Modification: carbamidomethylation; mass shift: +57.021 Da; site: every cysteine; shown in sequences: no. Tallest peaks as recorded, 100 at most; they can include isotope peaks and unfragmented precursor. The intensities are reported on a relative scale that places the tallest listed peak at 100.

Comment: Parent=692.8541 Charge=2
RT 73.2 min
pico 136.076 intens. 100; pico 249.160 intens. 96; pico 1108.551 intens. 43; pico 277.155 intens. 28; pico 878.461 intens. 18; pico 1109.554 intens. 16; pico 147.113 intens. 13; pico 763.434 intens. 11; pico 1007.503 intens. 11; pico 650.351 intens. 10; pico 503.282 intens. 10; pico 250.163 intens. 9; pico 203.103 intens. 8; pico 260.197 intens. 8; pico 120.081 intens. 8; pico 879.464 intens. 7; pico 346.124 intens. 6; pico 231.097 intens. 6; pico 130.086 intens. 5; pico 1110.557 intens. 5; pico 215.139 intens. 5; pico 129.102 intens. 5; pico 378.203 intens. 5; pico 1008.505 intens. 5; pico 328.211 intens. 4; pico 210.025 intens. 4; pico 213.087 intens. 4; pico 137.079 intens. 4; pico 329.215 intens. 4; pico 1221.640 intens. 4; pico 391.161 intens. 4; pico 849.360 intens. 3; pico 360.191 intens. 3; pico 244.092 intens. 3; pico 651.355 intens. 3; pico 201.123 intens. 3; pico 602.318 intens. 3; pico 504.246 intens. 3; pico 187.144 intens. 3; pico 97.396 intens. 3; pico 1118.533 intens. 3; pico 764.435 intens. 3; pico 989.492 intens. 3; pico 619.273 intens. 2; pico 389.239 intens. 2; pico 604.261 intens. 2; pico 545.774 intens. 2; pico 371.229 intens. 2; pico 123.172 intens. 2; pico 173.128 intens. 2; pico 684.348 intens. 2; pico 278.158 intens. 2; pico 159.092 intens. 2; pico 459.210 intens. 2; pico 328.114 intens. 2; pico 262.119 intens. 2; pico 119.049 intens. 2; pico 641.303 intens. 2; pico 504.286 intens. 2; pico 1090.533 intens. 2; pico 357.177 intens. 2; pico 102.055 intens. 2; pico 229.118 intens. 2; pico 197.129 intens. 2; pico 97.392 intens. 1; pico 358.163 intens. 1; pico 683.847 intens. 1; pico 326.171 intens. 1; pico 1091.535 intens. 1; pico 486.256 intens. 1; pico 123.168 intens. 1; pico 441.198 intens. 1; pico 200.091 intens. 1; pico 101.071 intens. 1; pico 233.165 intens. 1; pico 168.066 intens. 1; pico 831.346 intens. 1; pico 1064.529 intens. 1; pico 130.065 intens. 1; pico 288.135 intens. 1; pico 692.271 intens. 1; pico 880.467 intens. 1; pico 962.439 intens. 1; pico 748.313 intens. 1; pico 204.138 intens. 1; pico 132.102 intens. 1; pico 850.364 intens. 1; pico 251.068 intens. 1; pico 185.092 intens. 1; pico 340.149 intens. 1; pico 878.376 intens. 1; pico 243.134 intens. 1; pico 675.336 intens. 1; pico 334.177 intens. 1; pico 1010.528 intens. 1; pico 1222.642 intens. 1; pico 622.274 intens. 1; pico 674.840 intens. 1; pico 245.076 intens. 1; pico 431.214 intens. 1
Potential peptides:
#1 YLTEDLFNELK	99%
PTMs: none
Explained intensity: 90%
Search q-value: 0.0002
Species: Porites lobata
Fragment ions: 102.055 = immonium E | 120.081 = immonium F | 129.102 = y1-H2O | 130.086 = y1-NH3 | 136.076 = immonium Y | 137.079 = immonium Y isotope | 147.113 = y1 | 187.144 = int LT-CO | 197.129 = int LT-H2O | 201.123 = int DL-CO | 203.103 = int TE-CO | 213.087 = int TE-H2O | 215.139 = int LT | 229.118 = int DL | 231.097 = int TE | 243.134 = int EL | 244.092 = int NE | 245.076 = int ED | 249.160 = a2 | 250.163 = a2 isotope | 260.197 = y2 | 262.119 = int FN | 277.155 = b2 | 278.158 = b2 isotope | 328.114 = int TED-H2O | 340.149 = int EDL-H2O | 346.124 = int TED | 357.177 = int NEL | 358.163 = int EDL | 360.191 = b3-H2O | 371.229 = y3-H2O | 378.203 = b3 | 389.239 = y3 | 391.161 = int FNE | 459.210 = int LTED | 486.256 = y4-NH3 | 503.282 = y4 | 504.246 = int LFNE | 504.286 = y4 isotope | 545.774 = y9-H2O++ | 602.318 = y10-H2O++ | 604.261 = b5-H2O | 622.274 = b5 | 650.351 = y5 | 651.355 = y5 isotope | 683.847 = precursor-H2O++ | 763.434 = y6 | 764.435 = y6 isotope | 878.461 = y7 | 879.464 = y7 isotope | 880.467 = y7 2nd isotope | 989.492 = y8-H2O | 1007.503 = y8 | 1008.505 = y8 isotope | 1090.533 = y9-H2O | 1091.535 = y9-H2O isotope | 1108.551 = y9 | 1109.554 = y9 isotope | 1110.557 = y9 2nd isotope | 1221.640 = y10 | 1222.642 = y10 isotope

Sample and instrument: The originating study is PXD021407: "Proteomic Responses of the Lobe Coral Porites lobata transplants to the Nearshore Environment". Sampled organism(s): Porites lobata. Sample details: material: coral fragment; extract: host S9 post-mitochondrial protein fraction, tryptic digest. The digestion used trypsin. Recorded with HCD fragmentation (instrument: Q Exactive).